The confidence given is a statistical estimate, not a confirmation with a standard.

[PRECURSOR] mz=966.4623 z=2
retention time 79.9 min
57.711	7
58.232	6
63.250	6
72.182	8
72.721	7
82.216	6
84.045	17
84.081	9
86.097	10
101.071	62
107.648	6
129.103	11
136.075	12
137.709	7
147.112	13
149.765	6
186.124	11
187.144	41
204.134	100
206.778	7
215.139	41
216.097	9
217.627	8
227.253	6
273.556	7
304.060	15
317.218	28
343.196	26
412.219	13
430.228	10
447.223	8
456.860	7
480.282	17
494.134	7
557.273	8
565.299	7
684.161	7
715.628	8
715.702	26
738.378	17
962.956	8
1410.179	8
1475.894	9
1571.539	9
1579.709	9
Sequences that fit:
1) TLQSYEGQWTGNSYIGK (0.99)
Elemental formula: C86H126N22O29
Error: +2.0 ppm
Protein: Oxysterol binding protein (CNAG_06594, J9VTG0)
Residues: 273-289
Precursor neutral mass: 1930.910 Da
Fragment annotation:
  147.112 y1
  204.134 y2
  317.218 y3
  480.282 y4
  738.378 y7
  215.139 b2
  343.196 b3
  430.228 b4
  129.103 y1-H2O
  186.124 y2-H2O
  412.219 b4-H2O
  187.144 a2
  216.097 int QS
  84.045 Imm-E-H2O
  84.081 Imm-K-NH3
  86.097 Imm-L/I
  101.071 Imm-Q
  136.075 Imm-Y

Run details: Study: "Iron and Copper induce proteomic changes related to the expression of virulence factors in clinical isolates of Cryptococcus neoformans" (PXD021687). This sample is of Cryptococcus neoformans VNI origin. Conditions of this sample: strain: clinical isolate 2807 (VNI); material: cytoplasmic protein extract of yeast cells; medium: minimal medium. Peptides were produced with trypsin as the protease. MS used: Q Exactive HF.